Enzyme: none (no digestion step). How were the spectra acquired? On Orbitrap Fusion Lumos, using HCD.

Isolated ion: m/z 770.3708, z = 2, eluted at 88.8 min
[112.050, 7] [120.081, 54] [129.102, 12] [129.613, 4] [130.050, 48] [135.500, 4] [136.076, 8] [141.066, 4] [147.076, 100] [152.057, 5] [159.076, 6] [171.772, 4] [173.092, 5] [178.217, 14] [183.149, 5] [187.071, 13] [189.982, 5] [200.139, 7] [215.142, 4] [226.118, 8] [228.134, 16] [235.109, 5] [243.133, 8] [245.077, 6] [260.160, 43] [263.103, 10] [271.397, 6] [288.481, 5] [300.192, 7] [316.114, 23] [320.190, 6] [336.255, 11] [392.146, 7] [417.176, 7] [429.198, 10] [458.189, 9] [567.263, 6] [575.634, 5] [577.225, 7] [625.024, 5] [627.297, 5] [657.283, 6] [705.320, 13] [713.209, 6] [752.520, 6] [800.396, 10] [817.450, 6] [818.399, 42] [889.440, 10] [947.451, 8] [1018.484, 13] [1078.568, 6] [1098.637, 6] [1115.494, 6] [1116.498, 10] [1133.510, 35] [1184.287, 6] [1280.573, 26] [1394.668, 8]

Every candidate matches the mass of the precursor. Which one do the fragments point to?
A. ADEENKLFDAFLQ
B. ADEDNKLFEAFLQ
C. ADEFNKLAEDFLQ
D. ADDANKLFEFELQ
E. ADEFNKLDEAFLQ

Candidate C. Matched b and y fragment ions: 8 for A, 7 for B, 12 for C, 4 for D and 10 for E.

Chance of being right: 99%
Peak identities:
- y1, 147.076
- y2, 260.160
- b2, 187.071
- b3, 316.114
- b5, 577.225
- b6, 705.320
- b7, 818.399
- b8, 889.440
- b9, 1018.484
- b10, 1133.510
- b10++, 567.263
- b11, 1280.573
- y1-NH3, 130.050
- y2-NH3, 243.133
- b7-H2O, 800.396
- b10-H2O, 1115.494
- a2, 159.076
- internal DF-CO, 235.109
- internal DE, 245.077
- internal DF, 263.103
- internal DEF, 392.146
- internal LAED, 429.198
- Imm-F, 120.081